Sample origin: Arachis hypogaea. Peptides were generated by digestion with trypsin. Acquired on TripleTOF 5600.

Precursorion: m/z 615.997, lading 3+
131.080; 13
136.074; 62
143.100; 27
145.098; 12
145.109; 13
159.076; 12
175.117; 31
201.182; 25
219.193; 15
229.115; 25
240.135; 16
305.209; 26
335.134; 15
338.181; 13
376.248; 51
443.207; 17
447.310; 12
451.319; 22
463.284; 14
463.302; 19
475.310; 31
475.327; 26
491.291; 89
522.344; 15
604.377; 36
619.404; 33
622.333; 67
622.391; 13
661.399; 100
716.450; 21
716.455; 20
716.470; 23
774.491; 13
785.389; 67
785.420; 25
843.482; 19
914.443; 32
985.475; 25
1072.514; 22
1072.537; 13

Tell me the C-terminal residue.
Arginine (R).

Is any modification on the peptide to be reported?
Yes, the peptide has an iTRAQ 8-plex tag on the N-terminus.

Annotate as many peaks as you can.
int SA-CO: 131.08
imm Y: 136.07
int SA: 159.08
y1: 175.12
int YGN: 335.13
y2: 338.18
a1: 463.30
b1: 491.29
b2: 604.38
y5: 622.33
b3: 661.40
b4: 774.49
y6: 785.39
y7: 914.44
y8: 985.48
y9: 1072.51

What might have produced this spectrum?
(+304.21)-WLGLSAEYGNLYR
Probability: 0.99

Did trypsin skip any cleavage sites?
There are none.

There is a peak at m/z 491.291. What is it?
The peak at m/z 491.291 is assigned to b1, which represents the first residue (W), charge 1+.